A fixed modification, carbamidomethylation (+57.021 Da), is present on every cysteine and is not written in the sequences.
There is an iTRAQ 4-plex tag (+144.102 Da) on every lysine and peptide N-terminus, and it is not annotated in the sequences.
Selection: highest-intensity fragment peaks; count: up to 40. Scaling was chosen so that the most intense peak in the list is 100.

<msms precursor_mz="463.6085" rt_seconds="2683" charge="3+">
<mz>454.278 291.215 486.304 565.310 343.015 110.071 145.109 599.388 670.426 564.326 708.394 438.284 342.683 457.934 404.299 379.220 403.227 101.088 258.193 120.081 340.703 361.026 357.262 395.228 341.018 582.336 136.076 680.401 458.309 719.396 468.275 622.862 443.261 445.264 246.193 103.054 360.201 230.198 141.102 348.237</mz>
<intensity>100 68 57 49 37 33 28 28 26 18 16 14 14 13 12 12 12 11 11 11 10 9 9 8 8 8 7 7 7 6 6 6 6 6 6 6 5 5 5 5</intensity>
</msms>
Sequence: LVELAHQYK
Conf.: 0.99
PTMs: only the fixed ones; Chemical formula: C59[13C]6H105N15[15N]2O16; Protein match: Apolipoprotein B-100 (APOB, P04114)
Assigned peaks:
immonium H 110.071
immonium Y 136.076
tag ion 145.109
a1 230.198
b1 258.193
y1 291.215
b2 357.262
y4(2+) 360.201
y2 454.278
parent-NH3(3+) 457.934
a3 458.309
b7(2+) 468.275
b3 486.304
y3-H2O 564.326
y3-NH3 565.310
y3 582.336
b4 599.388
b5 670.426
y4 719.396

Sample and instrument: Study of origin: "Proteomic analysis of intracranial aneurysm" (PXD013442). The sample was taken from Homo sapiens. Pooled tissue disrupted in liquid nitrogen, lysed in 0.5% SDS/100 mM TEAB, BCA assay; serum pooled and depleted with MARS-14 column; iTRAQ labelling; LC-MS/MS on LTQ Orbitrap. Experimental condition: material: brain vessel tissue; groups in itraq mix: control and three intracranial aneurysm subgroups (pooled). The sample was digested using trypsin. Which instrument and fragmentation? LTQ Orbitrap and HCD.